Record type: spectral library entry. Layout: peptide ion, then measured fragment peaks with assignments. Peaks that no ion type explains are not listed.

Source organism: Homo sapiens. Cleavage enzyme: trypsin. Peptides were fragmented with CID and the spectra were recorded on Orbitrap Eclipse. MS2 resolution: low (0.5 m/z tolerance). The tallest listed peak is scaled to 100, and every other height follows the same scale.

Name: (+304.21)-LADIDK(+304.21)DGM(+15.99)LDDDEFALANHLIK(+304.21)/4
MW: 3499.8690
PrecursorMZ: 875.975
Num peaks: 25
418.35 20 b1
451.32 81 y1
452.32 19 y1 M+1
564.42 81 y2
565.47 21 y2 M+1
677.51 66 y3
678.46 19 y3 M+1
690.62 100 b7++
730.57 20 y10++
814.70 50 y4
815.58 21 y4 M+1
832.52 57 b5
833.52 21 b5 M+1
845.68 36 y12++
897.68 19 b11-H2O++
928.65 31 y5
942.43 97 b20+++
964.24 24 b12++
979.92 69 b21+++
1017.64 74 b22+++
1021.54 34 b13++
1061.78 37 y16++
1159.55 17 b15++
1251.91 17 b17++
1344.18 30 b19++
ID confidence: 0.99

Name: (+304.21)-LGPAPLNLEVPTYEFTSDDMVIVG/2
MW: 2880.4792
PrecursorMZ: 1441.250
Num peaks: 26
418.34 4 b1
643.43 9 b4
644.42 2 b4 M+1
853.54 5 b6
854.59 1 b6 M+1
967.64 4 b7
968.57 1 b7 M+1
1080.66 7 b8
1081.76 4 b8 M+1
1209.74 15 b9
1210.75 10 b9 M+1
1212.59 2 y11
1308.81 100 b10
1309.79 66 b10 M+1
1506.90 2 b12
1573.71 21 y14
1574.72 23 y14 M+1
1669.97 9 b13
1670.93 7 b13 M+1
1672.81 3 y15
1673.81 4 y15 M+1
1798.99 6 b14
1800.01 5 b14 M+1
1801.79 2 y16
1802.82 2 y16 M+1
1946.01 3 b15
ID confidence: 0.99

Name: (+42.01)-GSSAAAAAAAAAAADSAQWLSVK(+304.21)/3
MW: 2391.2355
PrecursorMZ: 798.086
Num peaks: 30
451.35 100 y1
452.35 19 y1 M+1
550.38 29 y2
551.25 7 y2 M+1
558.20 7 b7
637.47 46 y3
638.52 11 y3 M+1
700.34 17 b9
701.39 9 b9 M+1
733.54 9 y4-NH3
740.59 26 y11++
750.51 7 y4
771.34 14 b10
776.12 28 y12++
822.08 14 b19++
842.38 20 b11
843.42 11 b11 M+1
878.64 40 b20++
882.76 9 y15++
913.51 47 b12
914.49 15 b12 M+1
918.31 10 y16++
922.12 19 b21++
962.68 65 b22-H2O++
971.64 13 b22++
984.52 20 b13
985.50 12 b13 M+1
1024.76 6 y19++
1055.51 20 b14
1056.46 15 b14 M+1
ID confidence: 0.99